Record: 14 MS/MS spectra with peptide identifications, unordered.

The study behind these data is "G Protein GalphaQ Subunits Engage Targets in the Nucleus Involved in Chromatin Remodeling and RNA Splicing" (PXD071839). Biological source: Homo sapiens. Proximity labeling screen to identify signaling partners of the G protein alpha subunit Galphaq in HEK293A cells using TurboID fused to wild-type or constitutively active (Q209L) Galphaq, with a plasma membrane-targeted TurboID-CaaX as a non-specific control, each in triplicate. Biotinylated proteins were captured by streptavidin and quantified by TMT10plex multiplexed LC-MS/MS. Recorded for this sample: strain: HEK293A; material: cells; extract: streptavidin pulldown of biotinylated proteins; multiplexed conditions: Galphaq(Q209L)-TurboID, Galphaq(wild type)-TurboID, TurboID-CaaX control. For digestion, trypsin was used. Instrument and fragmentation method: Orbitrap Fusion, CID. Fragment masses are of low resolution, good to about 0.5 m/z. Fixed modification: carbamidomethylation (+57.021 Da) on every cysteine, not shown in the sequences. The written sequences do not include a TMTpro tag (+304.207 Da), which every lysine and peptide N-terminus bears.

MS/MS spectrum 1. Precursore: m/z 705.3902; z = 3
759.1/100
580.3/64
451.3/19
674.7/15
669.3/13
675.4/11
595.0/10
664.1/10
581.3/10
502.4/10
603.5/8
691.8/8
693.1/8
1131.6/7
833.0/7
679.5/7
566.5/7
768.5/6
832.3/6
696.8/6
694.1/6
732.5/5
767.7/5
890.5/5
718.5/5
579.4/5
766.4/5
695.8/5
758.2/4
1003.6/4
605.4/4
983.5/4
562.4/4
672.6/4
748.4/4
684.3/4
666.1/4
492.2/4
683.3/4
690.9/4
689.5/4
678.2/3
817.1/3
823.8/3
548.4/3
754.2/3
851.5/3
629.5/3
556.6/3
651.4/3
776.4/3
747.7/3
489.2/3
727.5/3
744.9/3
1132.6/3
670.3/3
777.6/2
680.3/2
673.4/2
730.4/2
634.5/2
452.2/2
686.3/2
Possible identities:
#1 LATWNLQGCSVEK: secure, 99%
Modified residues: only the fixed ones | Formula: C81[13C]14H154N20[15N]4O27S | Theoretical neutral mass: 2113.1487 Da | Intensity explained: 55% | Order taken from the database: L1-W4
Ion assignments: [(451.3, "y1"), (452.2, "y1 isotope"), (502.4, "b6²⁺"), (580.3, "y2"), (581.3, "y2 isotope"), (595.0, "b8²⁺"), (674.7, "b9²⁺"), (679.5, "y3"), (680.3, "y3 isotope"), (759.1, "b11-H2O²⁺"), (766.4, "y4"), (776.4, "b4"), (890.5, "b5"), (983.5, "y6"), (1003.6, "b6"), (1131.6, "b7"), (1132.6, "b7 isotope")]

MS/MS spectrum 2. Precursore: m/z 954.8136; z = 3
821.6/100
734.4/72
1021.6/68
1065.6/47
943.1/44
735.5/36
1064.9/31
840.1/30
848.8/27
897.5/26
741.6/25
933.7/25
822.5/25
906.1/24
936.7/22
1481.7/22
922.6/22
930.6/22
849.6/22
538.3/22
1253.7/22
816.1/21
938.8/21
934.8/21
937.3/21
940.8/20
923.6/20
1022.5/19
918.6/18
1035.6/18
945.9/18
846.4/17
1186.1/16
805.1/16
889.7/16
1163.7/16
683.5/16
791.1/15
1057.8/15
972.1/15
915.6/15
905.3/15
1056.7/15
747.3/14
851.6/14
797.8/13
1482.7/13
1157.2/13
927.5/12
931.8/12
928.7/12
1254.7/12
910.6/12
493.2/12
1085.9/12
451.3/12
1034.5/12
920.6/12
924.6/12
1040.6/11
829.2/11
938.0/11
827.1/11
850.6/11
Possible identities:
#1 SNSLDDSTEEVQSMDVSPVSK: probable, 90%
Modified residues: only the fixed ones | Formula: C106[13C]14H198N26[15N]4O47S | Theoretical neutral mass: 2861.4097 Da | Intensity explained: 41% | Order taken from the database: S1-D6, S7-V11, Q12-S13, P18-V19
Ion assignments: [(451.3, "y1"), (538.3, "y2"), (734.4, "y4"), (735.5, "y4 isotope"), (821.6, "y5"), (822.5, "y5 isotope"), (840.1, "b13-H2O²⁺"), (848.8, "b13²⁺"), (918.6, "b6-H2O"), (920.6, "y6 or y14²⁺"), (936.7, "b6"), (972.1, "b15²⁺"), (1021.6, "y16²⁺ or b16²⁺"), (1035.6, "y7"), (1064.9, "b17²⁺"), (1253.7, "y9 or b9"), (1481.7, "b11"), (1482.7, "b11 isotope")]

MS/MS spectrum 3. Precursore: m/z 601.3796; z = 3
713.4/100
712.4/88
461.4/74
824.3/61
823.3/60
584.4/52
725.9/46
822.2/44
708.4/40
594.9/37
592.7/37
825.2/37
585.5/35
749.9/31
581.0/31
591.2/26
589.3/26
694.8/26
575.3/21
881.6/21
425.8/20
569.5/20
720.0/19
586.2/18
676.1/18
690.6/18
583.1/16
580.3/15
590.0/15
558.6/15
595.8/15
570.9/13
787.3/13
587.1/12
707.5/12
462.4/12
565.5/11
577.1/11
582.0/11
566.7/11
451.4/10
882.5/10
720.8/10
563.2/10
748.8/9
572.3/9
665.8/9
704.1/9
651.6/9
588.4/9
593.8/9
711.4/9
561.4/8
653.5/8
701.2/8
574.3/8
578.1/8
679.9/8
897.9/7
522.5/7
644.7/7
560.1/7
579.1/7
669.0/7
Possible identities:
#1 KIAPMMAK: probable, 90%
Modified residues: only the fixed ones | Formula: C63[13C]21H147N13[15N]6O18S2 | Theoretical neutral mass: 1801.1140 Da | Intensity explained: 11% | Order taken from the database: K1-A3, P4-M5
Ion assignments: [(451.4, "y1"), (461.4, "b3²⁺"), (522.5, "y2"), (575.3, "b5²⁺"), (653.5, "y3"), (881.6, "y5"), (882.5, "y5 isotope")]

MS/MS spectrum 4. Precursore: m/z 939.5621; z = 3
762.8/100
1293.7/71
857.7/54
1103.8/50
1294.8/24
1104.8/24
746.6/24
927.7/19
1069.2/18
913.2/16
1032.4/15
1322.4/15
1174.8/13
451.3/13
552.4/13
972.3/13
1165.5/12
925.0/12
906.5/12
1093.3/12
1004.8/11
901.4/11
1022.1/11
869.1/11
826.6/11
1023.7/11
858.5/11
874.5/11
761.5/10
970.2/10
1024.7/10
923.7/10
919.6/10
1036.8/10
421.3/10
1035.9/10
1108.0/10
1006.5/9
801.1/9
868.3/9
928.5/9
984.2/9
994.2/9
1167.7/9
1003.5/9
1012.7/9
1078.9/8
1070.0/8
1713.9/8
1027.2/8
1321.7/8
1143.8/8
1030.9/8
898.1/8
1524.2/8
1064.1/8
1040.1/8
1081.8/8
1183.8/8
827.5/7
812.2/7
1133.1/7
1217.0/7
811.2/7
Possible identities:
#1 NILSSQSMQPPIIPLFPVVK: probable, 90%
Modified residues: only the fixed ones | Formula: C119[13C]14H220N26[15N]4O33S | Theoretical neutral mass: 2815.6531 Da | Intensity explained: 52% | Order taken from the database: N1-M8, P10-I12, L15-F16, P17-V19
Ion assignments: [(451.3, "y1"), (552.4, "y7²⁺"), (746.6, "y4"), (762.8, "y11²⁺"), (801.1, "b12²⁺"), (826.6, "y12²⁺"), (857.7, "b13²⁺"), (906.5, "b14²⁺"), (919.6, "a6"), (1027.2, "b16-H2O²⁺"), (1103.8, "y7"), (1104.8, "y7 isotope"), (1165.5, "b8"), (1174.8, "b19-H2O²⁺"), (1183.8, "b19²⁺"), (1217.0, "y8"), (1293.7, "b9"), (1294.8, "b9 isotope"), (1524.2, "y11"), (1713.9, "b13")]

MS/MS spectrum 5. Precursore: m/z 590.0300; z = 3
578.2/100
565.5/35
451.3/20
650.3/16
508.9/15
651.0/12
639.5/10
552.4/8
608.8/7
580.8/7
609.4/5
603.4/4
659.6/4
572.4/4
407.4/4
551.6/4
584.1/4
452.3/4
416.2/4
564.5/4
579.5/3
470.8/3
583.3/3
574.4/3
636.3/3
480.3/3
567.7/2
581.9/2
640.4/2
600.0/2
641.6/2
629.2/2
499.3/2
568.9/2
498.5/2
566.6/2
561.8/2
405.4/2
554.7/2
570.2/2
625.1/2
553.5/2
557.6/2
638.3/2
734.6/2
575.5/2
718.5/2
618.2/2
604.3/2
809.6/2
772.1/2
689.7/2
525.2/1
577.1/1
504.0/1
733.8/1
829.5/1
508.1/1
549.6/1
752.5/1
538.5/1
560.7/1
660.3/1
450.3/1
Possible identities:
#1 LQATLQGLSTK: probable, 90%
Modified residues: only the fixed ones | Formula: C66[13C]14H140N16[15N]4O23 | Theoretical neutral mass: 1767.0751 Da | Intensity explained: 31% | Order taken from the database: L1-G7
Ion assignments: [(451.3, "y1"), (452.3, "y1 isotope"), (508.9, "b7²⁺"), (552.4, "y2"), (553.5, "y2 isotope"), (565.5, "b8²⁺"), (639.5, "y3"), (640.4, "y3 isotope"), (650.3, "b10-H2O²⁺")]

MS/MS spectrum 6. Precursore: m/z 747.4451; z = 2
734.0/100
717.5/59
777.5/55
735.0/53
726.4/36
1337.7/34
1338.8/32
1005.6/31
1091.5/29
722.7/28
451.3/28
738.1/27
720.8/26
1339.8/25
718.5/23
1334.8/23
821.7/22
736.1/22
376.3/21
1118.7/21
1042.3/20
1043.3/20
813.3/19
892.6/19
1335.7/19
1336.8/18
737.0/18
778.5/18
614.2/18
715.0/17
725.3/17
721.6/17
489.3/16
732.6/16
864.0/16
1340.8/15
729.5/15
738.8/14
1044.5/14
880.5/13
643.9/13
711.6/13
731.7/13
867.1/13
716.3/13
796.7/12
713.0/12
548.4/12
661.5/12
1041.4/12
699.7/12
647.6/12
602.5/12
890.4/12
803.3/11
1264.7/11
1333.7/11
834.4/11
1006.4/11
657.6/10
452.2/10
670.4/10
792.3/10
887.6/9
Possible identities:
#1 AILDYYK: secure, 99%
Modified residues: only the fixed ones | Formula: C59[13C]14H114N10[15N]4O18 | Theoretical neutral mass: 1492.8787 Da | Intensity explained: 26% | Order taken from the database: none
Ion assignments: [(376.3, "b1"), (451.3, "y1"), (452.2, "y1 isotope"), (489.3, "b2"), (602.5, "b3"), (717.5, "b4"), (718.5, "b4 isotope"), (738.8, "prec-H2O²⁺"), (777.5, "y3"), (778.5, "y3 isotope"), (880.5, "b5"), (892.6, "y4"), (1005.6, "y5"), (1118.7, "y6")]

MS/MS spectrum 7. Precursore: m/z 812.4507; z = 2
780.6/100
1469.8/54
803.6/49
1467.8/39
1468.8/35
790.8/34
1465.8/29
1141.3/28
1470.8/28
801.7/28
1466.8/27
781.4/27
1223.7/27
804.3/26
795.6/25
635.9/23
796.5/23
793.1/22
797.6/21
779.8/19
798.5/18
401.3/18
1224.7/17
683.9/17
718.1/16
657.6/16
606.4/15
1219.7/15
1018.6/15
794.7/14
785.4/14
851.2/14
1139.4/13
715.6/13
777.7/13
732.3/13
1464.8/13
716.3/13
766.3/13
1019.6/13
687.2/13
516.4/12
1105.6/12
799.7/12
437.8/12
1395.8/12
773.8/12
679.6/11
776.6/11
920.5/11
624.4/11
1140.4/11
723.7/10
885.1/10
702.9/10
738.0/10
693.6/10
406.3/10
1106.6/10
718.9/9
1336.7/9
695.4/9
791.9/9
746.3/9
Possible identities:
#1 TLSSSAQEDIIR: secure, 99%
Modified residues: only the fixed ones | Formula: C62[13C]7H119N17[15N]2O25 | Theoretical neutral mass: 1622.8800 Da | Intensity explained: 27% | Order taken from the database: A6-E8, I11-R12
Ion assignments: [(401.3, "y3"), (406.3, "b1"), (516.4, "y4"), (606.4, "b3"), (693.6, "b4"), (780.6, "b5"), (781.4, "b5 isotope"), (803.6, "prec-H2O²⁺"), (1018.6, "y9"), (1105.6, "y10"), (1106.6, "y10 isotope"), (1223.7, "b9"), (1224.7, "b9 isotope"), (1336.7, "b10")]

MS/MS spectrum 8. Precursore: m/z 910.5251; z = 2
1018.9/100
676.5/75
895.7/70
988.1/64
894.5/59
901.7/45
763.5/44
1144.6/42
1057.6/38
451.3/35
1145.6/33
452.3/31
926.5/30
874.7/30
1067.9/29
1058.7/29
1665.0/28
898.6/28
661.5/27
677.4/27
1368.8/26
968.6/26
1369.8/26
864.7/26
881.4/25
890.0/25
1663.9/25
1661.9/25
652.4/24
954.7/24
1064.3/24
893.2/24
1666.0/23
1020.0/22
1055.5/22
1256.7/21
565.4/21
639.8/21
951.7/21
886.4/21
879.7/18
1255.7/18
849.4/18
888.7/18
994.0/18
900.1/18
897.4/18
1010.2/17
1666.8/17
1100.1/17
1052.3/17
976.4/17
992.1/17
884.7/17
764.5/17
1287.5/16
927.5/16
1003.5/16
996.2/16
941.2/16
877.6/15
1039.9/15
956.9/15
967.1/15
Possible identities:
#1 FLSLEYSPAGK: secure, 99%
Modified residues: only the fixed ones | Formula: C73[13C]14H136N14[15N]4O23 | Theoretical neutral mass: 1819.0377 Da | Intensity explained: 35% | Order taken from the database: P8-G10
Ion assignments: [(451.3, "y1"), (565.4, "b2"), (652.4, "b3"), (676.5, "y4"), (677.4, "y4 isotope"), (763.5, "y5"), (764.5, "y5 isotope"), (894.5, "b5"), (901.7, "prec-H2O²⁺"), (926.5, "y6"), (927.5, "y6 isotope"), (1055.5, "y7"), (1057.6, "b6"), (1058.7, "b6 isotope"), (1144.6, "b7"), (1145.6, "b7 isotope"), (1255.7, "y9"), (1368.8, "y10")]

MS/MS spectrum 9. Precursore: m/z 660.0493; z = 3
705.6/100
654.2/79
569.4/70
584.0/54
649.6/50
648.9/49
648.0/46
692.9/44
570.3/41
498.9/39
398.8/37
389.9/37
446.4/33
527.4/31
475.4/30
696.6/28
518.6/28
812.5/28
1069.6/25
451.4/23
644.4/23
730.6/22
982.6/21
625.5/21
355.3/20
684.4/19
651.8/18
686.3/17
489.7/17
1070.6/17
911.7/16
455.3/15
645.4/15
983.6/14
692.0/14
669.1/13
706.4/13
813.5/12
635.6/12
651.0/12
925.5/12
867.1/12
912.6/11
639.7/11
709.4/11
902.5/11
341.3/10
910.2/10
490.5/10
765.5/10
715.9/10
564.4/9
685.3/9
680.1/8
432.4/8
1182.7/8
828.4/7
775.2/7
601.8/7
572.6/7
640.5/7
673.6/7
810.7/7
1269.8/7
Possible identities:
#1 GIPHSLSGLQDPIIAR: secure, 99%
Modified residues: only the fixed ones | Formula: C82[13C]7H149N23[15N]2O25 | Theoretical neutral mass: 1977.1332 Da | Intensity explained: 58% | Order taken from the database: G1-I2, P12-I13
Ion assignments: [(341.3, "y3-H2O"), (355.3, "b4²⁺"), (398.8, "b5²⁺"), (455.3, "y4-NH3 or b6²⁺"), (475.4, "b2"), (498.9, "b7²⁺"), (518.6, "b8-H2O²⁺"), (527.4, "b8²⁺"), (569.4, "y5"), (572.6, "b3"), (584.0, "b9²⁺"), (635.6, "y12²⁺"), (648.0, "b10²⁺"), (654.2, "prec-H2O³⁺"), (684.4, "y6"), (685.3, "y6 isotope"), (696.6, "b11-H2O²⁺"), (705.6, "b11²⁺"), (709.4, "b4"), (810.7, "b13²⁺"), (812.5, "y7"), (813.5, "y7 isotope"), (867.1, "b14²⁺"), (902.5, "b15²⁺"), (925.5, "y8"), (982.6, "y9"), (983.6, "y9 isotope"), (1069.6, "y10"), (1070.6, "y10 isotope"), (1182.7, "y11"), (1269.8, "y12")]

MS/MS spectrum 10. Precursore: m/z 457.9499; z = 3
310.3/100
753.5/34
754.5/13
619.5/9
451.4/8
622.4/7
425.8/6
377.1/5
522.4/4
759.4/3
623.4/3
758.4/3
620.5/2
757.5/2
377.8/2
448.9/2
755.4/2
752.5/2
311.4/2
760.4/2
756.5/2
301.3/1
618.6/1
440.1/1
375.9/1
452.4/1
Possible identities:
#1 LFGMPAK: secure, 98%
Modified residues: only the fixed ones | Formula: C52[13C]14H108N10[15N]4O14S | Theoretical neutral mass: 1370.8241 Da | Intensity explained: 86% | Order taken from the database: L1-G3
Ion assignments: [(310.3, "y3²⁺"), (425.8, "b5²⁺"), (451.4, "y1"), (452.4, "y1 isotope"), (522.4, "y2"), (619.5, "y3"), (620.5, "y3 isotope"), (622.4, "b3"), (623.4, "b3 isotope"), (753.5, "b4"), (754.5, "b4 isotope")]

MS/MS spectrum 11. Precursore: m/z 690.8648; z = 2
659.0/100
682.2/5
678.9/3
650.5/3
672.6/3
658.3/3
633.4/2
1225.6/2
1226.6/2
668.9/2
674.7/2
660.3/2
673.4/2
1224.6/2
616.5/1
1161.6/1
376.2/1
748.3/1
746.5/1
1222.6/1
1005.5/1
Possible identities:
#1 AQEIAM(ox)QNR: probable, 90%
Modified residues: oxidation on M6 | Formula: C50[13C]7H98N16[15N]2O19S | Theoretical neutral mass: 1379.7152 Da | Intensity explained: 3% | Order taken from the database: Q2-E3, A5-R9
Ion assignments: [(376.2, "b1"), (633.4, "b3"), (746.5, "b4")]

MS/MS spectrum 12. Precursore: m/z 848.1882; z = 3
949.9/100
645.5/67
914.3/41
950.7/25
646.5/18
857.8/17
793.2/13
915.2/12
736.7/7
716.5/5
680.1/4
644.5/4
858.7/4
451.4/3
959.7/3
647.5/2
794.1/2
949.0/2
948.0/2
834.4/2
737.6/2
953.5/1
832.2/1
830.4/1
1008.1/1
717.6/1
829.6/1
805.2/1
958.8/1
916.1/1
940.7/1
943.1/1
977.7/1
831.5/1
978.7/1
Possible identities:
#1 GLSQVAVTVQALLELAPPK: probable, 90%
Modified residues: only the fixed ones | Formula: C104[13C]14H202N24[15N]4O32 | Theoretical neutral mass: 2541.5391 Da | Intensity explained: 77% | Order taken from the database: G1-V7, T8-Q10, L13-E14
Ion assignments: [(451.4, "y1"), (644.5, "b10²⁺"), (645.5, "y3"), (646.5, "y3 isotope"), (680.1, "b11²⁺"), (716.5, "y4"), (717.6, "y4 isotope"), (736.7, "b12²⁺"), (857.8, "b14²⁺"), (914.3, "b15²⁺"), (949.9, "b16²⁺"), (959.7, "b7")]

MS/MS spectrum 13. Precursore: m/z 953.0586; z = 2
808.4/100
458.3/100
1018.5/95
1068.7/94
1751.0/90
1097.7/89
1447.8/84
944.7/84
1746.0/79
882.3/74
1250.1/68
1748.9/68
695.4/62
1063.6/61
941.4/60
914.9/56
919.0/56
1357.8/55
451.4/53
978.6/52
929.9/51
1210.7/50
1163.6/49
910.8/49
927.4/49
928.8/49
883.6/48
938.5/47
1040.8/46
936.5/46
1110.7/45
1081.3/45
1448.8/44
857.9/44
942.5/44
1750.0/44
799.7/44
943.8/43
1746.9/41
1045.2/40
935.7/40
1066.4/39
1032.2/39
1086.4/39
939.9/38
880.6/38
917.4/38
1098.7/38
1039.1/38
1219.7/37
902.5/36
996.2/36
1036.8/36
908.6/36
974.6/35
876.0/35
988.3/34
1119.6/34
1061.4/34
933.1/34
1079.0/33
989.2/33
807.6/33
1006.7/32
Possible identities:
#1 NEFIGLQLLDVLAR: secure, 99%
Modified residues: only the fixed ones | Formula: C81[13C]7H146N20[15N]2O24 | Theoretical neutral mass: 1904.1056 Da | Intensity explained: 27% | Order taken from the database: N1-E2, L9-D10, V11-R14
Ion assignments: [(458.3, "y4"), (695.4, "b3"), (799.7, "y7"), (808.4, "b4"), (927.4, "y8"), (943.8, "prec-H2O²⁺"), (978.6, "b6"), (1040.8, "y9"), (1097.7, "y10"), (1098.7, "y10 isotope"), (1210.7, "y11"), (1219.7, "b8"), (1357.8, "y12"), (1447.8, "b10"), (1448.8, "b10 isotope")]

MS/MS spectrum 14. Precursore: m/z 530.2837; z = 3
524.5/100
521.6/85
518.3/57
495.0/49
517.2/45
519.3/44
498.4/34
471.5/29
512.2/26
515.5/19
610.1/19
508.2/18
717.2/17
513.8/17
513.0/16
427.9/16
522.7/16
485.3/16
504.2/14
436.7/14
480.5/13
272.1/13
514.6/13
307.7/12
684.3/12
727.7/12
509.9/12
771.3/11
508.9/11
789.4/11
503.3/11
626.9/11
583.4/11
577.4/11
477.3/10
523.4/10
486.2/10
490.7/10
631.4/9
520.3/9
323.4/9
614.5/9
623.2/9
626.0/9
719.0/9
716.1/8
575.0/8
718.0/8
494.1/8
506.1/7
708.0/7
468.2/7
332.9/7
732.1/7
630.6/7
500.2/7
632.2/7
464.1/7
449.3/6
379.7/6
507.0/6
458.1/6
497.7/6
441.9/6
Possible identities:
#1 ATHGSNSLPSSAR: secure, 99%
Modified residues: only the fixed ones | Formula: C59[13C]7H110N20[15N]2O23 | Theoretical neutral mass: 1587.8290 Da | Intensity explained: 20% | Order taken from the database: A1-T2, H3-S5, P9-A12
Ion assignments: [(379.7, "b5²⁺"), (436.7, "b6²⁺"), (449.3, "a2"), (477.3, "b2"), (480.5, "b7²⁺"), (500.2, "y5-NH3"), (517.2, "y5"), (524.5, "prec-H2O³⁺"), (708.0, "b12²⁺")]